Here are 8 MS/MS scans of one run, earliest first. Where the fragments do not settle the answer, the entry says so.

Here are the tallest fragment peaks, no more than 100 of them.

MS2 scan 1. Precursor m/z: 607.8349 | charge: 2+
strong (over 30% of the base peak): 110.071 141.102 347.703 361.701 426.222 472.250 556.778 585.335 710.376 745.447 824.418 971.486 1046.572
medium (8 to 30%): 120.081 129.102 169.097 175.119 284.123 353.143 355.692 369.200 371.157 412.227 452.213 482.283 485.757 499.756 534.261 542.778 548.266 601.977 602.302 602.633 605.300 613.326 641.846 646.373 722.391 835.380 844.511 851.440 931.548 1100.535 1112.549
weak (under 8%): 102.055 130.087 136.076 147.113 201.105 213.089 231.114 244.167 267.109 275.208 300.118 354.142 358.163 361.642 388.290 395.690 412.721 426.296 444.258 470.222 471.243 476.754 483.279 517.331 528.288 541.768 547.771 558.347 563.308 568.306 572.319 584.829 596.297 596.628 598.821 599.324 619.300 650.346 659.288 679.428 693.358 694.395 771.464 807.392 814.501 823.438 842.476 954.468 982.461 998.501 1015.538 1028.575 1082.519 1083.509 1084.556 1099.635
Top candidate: [Delta:H(2)C(2)]-AADSVVEELKK - 0.45 or other - 0.55
Fragment ions: y9 (1046.572) | a2 (141.102) | y6 (745.447) | b2 (169.097) | y8 (931.548) | b3 (284.123) | b4-H2O (353.143) | b4 (371.157) | y7 (844.511) | y1-H2O (129.102) | b5-H2O (452.213) | y5 (646.373) | y1 (147.113) | prec-NH3++ (599.324) | y3 (388.290) | Imm-E (102.055) | y4 (517.331) | y2 (275.208) | y1-NH3 (130.087) | b5 (470.222) | y9-H2O (1028.575) | prec-H2O++ (598.821)

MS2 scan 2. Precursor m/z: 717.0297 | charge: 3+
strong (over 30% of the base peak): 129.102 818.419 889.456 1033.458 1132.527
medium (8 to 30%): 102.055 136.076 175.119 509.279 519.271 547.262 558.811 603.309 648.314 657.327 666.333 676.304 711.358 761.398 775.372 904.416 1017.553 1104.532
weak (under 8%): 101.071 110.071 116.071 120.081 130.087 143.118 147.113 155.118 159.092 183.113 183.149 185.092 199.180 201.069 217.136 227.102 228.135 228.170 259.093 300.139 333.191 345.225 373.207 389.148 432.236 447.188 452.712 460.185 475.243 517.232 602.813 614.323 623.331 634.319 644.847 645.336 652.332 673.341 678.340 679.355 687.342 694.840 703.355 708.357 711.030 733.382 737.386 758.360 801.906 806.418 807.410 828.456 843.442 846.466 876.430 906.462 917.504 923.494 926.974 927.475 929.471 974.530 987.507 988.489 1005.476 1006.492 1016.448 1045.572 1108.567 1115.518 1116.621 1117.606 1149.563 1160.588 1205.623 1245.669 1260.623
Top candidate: RFQDEVEEVKAGLEC[Propionamide]GIR - 0.90
Elemental formula: C91H149N27O31S
Matched intensity: 65%
Fragment ions: y8 (889.456) | b8 (1033.458) | y7 (818.419) | b9 (1132.527) | y9 (1017.553) | y9++ (509.279) | b7 (904.416) | b11++ (666.333) | b6 (775.372) | b5 (676.304) | Imm-E (102.055) | y10++ (558.811) | b4 (547.262) | y5 (648.314) | a9 (1104.532) | y4 (519.271) | y1 (175.119) | prec-NH3+++ (711.358) | y6 (761.398) | b11-H2O++ (657.327) | int. VK (228.170) | Imm-F (120.081) | int. EE (259.093) | prec-H2O+++ (711.030) | y10 (1116.621) | y14++ (801.906) | b12++ (694.840) | b10 (1260.623) | b7++ (452.712) | b8++ (517.232) | y11++ (623.331) | y13++ (737.386) | y11 (1245.669) | b3 (432.236) | Imm-Q (101.071) | y3 (345.225)

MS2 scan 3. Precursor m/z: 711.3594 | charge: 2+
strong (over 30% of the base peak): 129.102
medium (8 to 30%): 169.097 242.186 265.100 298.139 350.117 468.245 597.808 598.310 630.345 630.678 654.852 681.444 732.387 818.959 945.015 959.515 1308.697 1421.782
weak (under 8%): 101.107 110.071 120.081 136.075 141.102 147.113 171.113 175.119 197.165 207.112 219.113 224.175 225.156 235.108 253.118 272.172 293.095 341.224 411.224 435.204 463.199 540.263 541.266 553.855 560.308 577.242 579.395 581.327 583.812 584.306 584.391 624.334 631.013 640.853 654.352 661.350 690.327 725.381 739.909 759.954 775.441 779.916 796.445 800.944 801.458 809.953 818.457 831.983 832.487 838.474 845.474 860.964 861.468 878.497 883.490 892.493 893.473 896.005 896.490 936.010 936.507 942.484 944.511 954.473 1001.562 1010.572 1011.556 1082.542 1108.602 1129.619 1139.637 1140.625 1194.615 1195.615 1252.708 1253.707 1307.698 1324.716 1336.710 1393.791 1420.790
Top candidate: [Delta:H(2)C(2)]-CYGLNLATGQEVK - 0.90
Matched intensity: 37%
Fragment ions: y1-H2O (129.102) | b3 (350.117) | a2 (265.100) | y7 (732.387) | y9 (959.515) | y6 (661.350) | y11 (1129.619) | b2 (293.095) | Imm-Y (136.075) | y8 (845.474) | b5 (577.242) | b6 (690.327) | y5 (560.308) | Imm-K (101.107) | y1 (147.113) | a4 (435.204) | b4 (463.199) | y9-NH3 (942.484)

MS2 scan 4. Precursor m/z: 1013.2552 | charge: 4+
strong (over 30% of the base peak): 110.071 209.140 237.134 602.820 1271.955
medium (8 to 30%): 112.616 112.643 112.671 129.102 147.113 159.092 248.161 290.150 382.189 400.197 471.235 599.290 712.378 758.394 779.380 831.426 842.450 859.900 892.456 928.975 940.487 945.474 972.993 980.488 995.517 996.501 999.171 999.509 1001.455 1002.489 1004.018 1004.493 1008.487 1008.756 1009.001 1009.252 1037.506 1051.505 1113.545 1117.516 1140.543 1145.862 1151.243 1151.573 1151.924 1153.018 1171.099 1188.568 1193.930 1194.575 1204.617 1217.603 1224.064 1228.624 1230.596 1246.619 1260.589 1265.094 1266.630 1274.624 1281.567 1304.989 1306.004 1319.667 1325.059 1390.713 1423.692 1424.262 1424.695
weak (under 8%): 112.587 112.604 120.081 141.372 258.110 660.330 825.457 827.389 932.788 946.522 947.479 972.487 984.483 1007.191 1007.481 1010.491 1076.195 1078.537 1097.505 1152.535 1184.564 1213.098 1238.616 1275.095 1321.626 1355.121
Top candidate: HVYAQIIDDTVGRTIC[Propionamide]SASTADASIADPSKLANCATATK - 0.85 or other - 0.15
Elemental formula: C170H281N49O61S2
Matched intensity: 59%
Fragment ions: b2 (237.134) | y37+++ (1271.955) | a2 (209.140) | y12++ (602.820) | Imm-H (110.071) | prec-NH3++++ (1009.001) | y12 (1204.617) | prec-NH3++++ isotope (1009.252) | b18-NH3++ (999.509) | y34+++ isotope (1151.573) | y1-H2O (129.102) | b6 (712.378) | y36+++ (1217.603) | prec-H2O++++ (1008.756) | y33+++ (1113.545) | b27++ (1423.692) | b4 (471.235) | b5 (599.290) | b3-H2O (382.189) | b3 (400.197) | y17++ (831.426) | y35+++ (1193.930) | b23++ (1230.596) | b19++ (1051.505) | y2 (248.161) | b17++ isotope (972.993) | y14 (1390.713) | b24-H2O++ (1265.094) | y9 (892.456) | y31+++ (1037.506) | y13 (1319.667) | y8 (779.380) | y30+++ (999.171) | b16++ (928.975) | b8 (940.487) | y34+++ (1151.243) | y1 (147.113) | y38+++ (1304.989) | y13++ (660.330) | b17++ (972.487) | b25-H2O++ (1321.626) | y24++ (1184.564) | b7 (825.457) | int. ADA (258.110) | b11-NH3 (1238.616)

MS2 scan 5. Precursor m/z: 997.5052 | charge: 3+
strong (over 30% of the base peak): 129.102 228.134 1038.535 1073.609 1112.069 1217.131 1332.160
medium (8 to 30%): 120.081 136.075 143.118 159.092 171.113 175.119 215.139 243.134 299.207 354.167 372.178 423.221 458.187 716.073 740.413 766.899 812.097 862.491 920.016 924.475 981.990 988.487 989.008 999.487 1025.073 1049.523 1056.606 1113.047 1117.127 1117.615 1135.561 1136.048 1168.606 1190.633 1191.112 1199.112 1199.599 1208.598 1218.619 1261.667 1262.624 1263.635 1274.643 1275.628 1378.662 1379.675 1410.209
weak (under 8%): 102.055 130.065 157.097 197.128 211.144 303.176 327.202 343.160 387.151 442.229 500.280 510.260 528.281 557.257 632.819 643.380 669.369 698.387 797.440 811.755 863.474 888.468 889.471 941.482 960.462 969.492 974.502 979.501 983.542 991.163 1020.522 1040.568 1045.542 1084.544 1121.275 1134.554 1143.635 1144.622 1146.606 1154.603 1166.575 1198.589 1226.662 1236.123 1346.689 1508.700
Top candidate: VAGVDDPLFLDSLDIYRTSFPVHEQR with an M+1 precursor - 0.99
Elemental formula: C135H205N35O42
Matched intensity: 39%
Fragment ions: y20++ (1217.131) | y22++ (1332.160) | y18++ (1112.069) | b3 (228.134) | y17++ (1038.535) | y16++ (981.990) | y21++ (1274.643) | a4 (299.207) | y15++ (924.475) | b2 (171.113) | y1 (175.119) | y19++ (1168.606) | y12++ (766.899) | y24++ (1410.209) | a2 (143.118) | Imm-F (120.081) | Imm-Y (136.075) | b6 (557.257) | b4 (327.202) | prec-H2O+++ (991.163) | Imm-E (102.055) | b5 (442.229) | y2 (303.176) | int. GVDD (387.151) | int. AGVD (343.160)

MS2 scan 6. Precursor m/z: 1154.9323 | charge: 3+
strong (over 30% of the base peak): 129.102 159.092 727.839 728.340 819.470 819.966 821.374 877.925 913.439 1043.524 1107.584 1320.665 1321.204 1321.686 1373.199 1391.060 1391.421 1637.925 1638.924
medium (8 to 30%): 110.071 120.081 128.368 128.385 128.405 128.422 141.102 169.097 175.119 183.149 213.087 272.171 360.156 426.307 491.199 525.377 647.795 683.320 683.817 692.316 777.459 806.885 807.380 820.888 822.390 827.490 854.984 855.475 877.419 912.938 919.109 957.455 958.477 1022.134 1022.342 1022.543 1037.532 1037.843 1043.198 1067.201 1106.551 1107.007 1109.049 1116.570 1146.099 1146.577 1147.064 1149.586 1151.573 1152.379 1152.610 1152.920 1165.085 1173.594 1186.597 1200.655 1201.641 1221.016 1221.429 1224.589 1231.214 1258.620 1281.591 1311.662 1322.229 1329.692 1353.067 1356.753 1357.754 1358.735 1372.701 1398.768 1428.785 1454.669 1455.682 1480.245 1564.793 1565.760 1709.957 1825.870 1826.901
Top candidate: AAHELERMDASTAAWLAPLAGVNLELKEIEGR with an M+1 precursor - 0.50 or AAHELERMDASTAAWLAPLAGVN[Deamidated]LELKEIEGR - 0.05 or other - 0.45
Fragment ions, assuming the first: b14++ isotope (728.340) | b14++ (727.839) | y15++ isotope (819.966) | y15 isotope (1638.924) | b17++ isotope (913.439) | y15++ (819.470) | y15 (1637.925) | Imm-W (159.092) | b16++ isotope (877.925) | b15++ (820.888) | b13-H2O++ isotope (683.817) | y12 isotope (1357.754) | b14 isotope (1455.682) | b13++ (692.316) | b14 (1454.669) | b13-H2O++ (683.320) | y12 (1356.753) | b16++ (877.419) | Imm-H (110.071) | y10 (1200.655) | b12-H2O++ (647.795) | b17++ (912.938) | y1 (175.119) | y16++ (854.984)

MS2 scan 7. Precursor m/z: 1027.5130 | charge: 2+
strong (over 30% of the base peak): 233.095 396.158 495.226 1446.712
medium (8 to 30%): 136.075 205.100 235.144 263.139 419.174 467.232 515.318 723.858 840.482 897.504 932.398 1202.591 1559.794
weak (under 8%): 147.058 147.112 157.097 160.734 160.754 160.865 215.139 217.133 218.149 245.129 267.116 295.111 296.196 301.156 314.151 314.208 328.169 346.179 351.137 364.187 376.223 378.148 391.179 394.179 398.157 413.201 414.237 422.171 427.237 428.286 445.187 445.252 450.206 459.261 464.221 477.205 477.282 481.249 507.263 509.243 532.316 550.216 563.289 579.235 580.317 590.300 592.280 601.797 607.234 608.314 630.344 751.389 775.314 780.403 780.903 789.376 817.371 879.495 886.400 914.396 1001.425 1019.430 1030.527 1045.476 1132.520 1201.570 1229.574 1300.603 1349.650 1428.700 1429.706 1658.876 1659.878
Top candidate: TMYVIPFC[Propionamide]MGPLDSPLAK - 0.70 or other - 0.30
Fragment ions: y13 (1446.712) | b3 (396.158) | b4 (495.226) | b2 (233.095) | y9 (897.504) | a4 (467.232) | y5 (515.318) | y13++ (723.858) | int. YV (263.139) | y8 (840.482) | Imm-Y (136.075) | a2 (205.100) | y11 (1202.591) | int. YV-CO (235.144) | y14 (1559.794) | int. PFC[Propionamide] (419.174) | y4 (428.286) | b5 (608.314) | y14++ isotope (780.903) | y14++ (780.403) | y6 (630.344) | int. MY (295.111) | int. PF-CO (217.133) | y12 (1349.650) | int. MYV (394.179) | a5 (580.317) | b5-H2O (590.300) | int. PFC[Propionamide]MG (607.234) | int. PF (245.129) | int. PFC[Propionamide]M (550.216) | y13-H2O isotope (1429.706) | int. YVI (376.223) | y13-H2O (1428.700) | y3-NH3 (314.208) | b3-H2O (378.148) | int. MY-CO (267.116) | y2 (218.149) | y15 isotope (1659.878) | y1 (147.112) | int. MYVI (507.263) | int. PLDS (413.201) | y15 (1658.876) | y11++ (601.797) | y9-H2O (879.495)

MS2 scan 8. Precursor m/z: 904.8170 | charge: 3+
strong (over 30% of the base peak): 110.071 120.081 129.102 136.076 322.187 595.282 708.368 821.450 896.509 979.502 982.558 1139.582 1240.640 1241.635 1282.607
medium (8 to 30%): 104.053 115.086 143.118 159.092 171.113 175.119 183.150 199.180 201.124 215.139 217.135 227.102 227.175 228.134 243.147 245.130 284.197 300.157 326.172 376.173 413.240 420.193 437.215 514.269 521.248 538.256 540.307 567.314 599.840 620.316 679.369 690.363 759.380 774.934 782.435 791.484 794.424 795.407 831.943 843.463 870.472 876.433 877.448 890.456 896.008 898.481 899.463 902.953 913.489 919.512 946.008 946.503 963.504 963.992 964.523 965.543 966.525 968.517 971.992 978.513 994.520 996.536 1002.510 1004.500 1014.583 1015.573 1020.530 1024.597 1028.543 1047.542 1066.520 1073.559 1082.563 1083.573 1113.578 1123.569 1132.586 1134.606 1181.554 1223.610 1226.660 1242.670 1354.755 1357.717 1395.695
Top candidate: LLNKPTDLSPFMITGNFLLGTDFR with an M+2 precursor - 0.99
Elemental formula: C125H196N30O35S
Matched intensity: 38%
Fragment ions: y11 isotope (1241.635) | y5 (595.282) | y10 (1139.582) | y11 (1240.640) | y2 (322.187) | y6 (708.368) | Imm-F (120.081) | b9 (982.558) | y7 (821.450) | y8 (968.517) | y1 (175.119) | y16-H2O++ (899.463) | Imm-M (104.053) | y9 isotope (1083.573) | b10++ (540.307) | y9 (1082.563) | prec-NH3+++ (898.481) | b12 (1357.717) | a2 (199.180) | int. LLG (284.197) | y11-NH3 (1223.610) | y3 (437.215) | y3-NH3 (420.193) | b7 (782.435) | b2 (227.175) | b12++ (679.369) | y6-H2O (690.363) | y4 (538.256)

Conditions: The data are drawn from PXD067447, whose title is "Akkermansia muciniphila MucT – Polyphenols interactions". The analysed material came from Akkermansia muciniphila ATCC BAA-835. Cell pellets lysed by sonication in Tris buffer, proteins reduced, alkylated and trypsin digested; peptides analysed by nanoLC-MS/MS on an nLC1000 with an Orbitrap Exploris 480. Sample details: strain: MucT (ATCC BAA-835); material: cells; medium: basal medium; treatment: vehicle control; time: 21 h. Proteins were proteolysed with trypsin. The mass spectrometer used was Orbitrap Exploris 480, with HCD as the fragmentation method.